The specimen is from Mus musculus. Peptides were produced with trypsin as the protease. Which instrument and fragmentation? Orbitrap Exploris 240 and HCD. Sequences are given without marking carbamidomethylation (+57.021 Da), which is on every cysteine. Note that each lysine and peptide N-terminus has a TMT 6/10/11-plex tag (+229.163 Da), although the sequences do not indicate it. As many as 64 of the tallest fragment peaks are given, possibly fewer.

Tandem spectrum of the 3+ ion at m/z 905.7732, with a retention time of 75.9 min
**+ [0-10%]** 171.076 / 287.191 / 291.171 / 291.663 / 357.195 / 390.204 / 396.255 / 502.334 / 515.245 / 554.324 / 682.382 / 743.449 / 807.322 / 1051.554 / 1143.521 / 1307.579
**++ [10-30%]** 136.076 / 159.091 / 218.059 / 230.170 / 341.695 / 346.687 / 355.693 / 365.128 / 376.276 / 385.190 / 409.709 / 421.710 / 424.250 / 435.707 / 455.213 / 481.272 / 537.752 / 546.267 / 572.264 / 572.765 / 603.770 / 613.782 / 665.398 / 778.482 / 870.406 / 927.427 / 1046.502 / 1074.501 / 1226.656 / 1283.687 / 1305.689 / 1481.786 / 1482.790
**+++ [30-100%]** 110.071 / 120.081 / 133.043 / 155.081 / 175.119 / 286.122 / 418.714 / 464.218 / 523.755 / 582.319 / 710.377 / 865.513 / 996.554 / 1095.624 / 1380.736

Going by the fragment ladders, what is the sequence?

For the precursor at m/z 905.7732 in charge state 3+, the neutral mass is 2714.298 Da.

Stepping through the y ions from the C-terminus, beginning from water plus a proton (19.018):
y1 175.119: +156.101 = R
y? 502.334: +327.215 = an unassigned stretch
y? 665.398: +163.064 = Y
y? 778.482: +113.084 = L/I
y? 865.513: +87.031 = S
y? 996.554: +131.041 = M
y? 1095.624: +99.070 = V
y? 1226.656: +131.032 = M
y? 1283.687: +57.031 = G
y? 1380.736: +97.049 = P
y? 1481.786: +101.050 = T
Whole peptide (MH+) minus the last y ion: 1233.52 = an unassigned stretch

b series, N-terminal end first, starting from the mass of a proton (1.007):
b1 287.191: +286.184 = G with the terminal +229.16
b2 424.250: +137.059 = H
b3 481.272: +57.022 = G
b4 582.319: +101.047 = T
b5 710.377: +128.058 = Q
b6 870.406: +160.029 = C(+57.02)
b7 927.427: +57.021 = G
b8 1074.501: +147.074 = F

Joining the ladders at b 1074.501 and y 1481.786: 160.03 = C(+57.02)

So far the sequence reads GHGTQCGFCTPGMVMSLY[327.215]R, with masses in place of the unread parts. I and L are not distinguished.

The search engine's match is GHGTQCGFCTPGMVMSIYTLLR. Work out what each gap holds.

The gap of 327.215 is TLL, calculated 327.216.
The whole peptide comes to 2714.300 Da, against 2714.298 measured.

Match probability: 99%
Fragment matches: imm H (110.071), imm F (120.081), imm C(cam) (133.043), imm Y (136.076), internal-PG (155.081), y1 (175.119), internal-CG (218.059), intact tag (230.170), internal-PGM (286.122), b1 (287.191), b4^2 (291.663), b5-18^2 (346.687), b5^2 (355.693), internal-CGF (365.128), internal-PGMV (385.190), a2 (396.255), b2 (424.250), b6^2 (435.707), b7-18^2 (455.213), b7^2 (464.218), b3 (481.272), y4 (502.334), b8^2 (537.752), a4 (554.324), b4 (582.319), y5 (665.398), a5 (682.382), b5 (710.377), y6 (778.482), y7 (865.513), b6 (870.406), b7 (927.427), y8 (996.554), a8 (1046.502), b8 (1074.501), y9 (1095.624), y10 (1226.656), y11 (1283.687), y12 (1380.736), y13 (1481.786), y13 13C (1482.790)